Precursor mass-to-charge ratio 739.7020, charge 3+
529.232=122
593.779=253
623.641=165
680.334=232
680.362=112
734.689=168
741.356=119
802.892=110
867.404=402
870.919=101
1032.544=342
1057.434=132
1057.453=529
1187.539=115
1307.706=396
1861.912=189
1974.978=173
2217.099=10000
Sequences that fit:
- GGQIKGNITYKFDDNDYLR (90%)
Modified residues: none
Monoisotopic mass: 2216.0862 Da
Error: -0.9 ppm
Bond coverage: 7 of 18
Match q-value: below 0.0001
Neutral mass: 2216.084 Da
Order not fixed by the main ion series: G1-Q3, G6-Y10, N15-R19
Ion assignments:
529.232=122 "y8^2"
593.779=253 "unassigned"
623.641=165 "unassigned"
680.334=232 "y5"
680.362=112 "unassigned"
734.689=168 "unassigned"
741.356=119 "unassigned"
802.892=110 "unassigned"
867.404=402 "y14^2"
870.919=101 "unassigned"
1032.544=342 "b10"
1057.434=132 "unassigned"
1057.453=529 "y8"
1187.539=115 "unassigned"
1307.706=396 "b12"
1861.912=189 "y15"
1974.978=173 "y16"
2217.099=10000 "p"

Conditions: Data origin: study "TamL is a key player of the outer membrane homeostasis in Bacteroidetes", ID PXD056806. Sample: Flavobacterium johnsoniae. Sample details: medium: CYE medium. Enzyme used for proteolysis: trypsin. Tandem mass spectra were obtained on timsTOF Pro.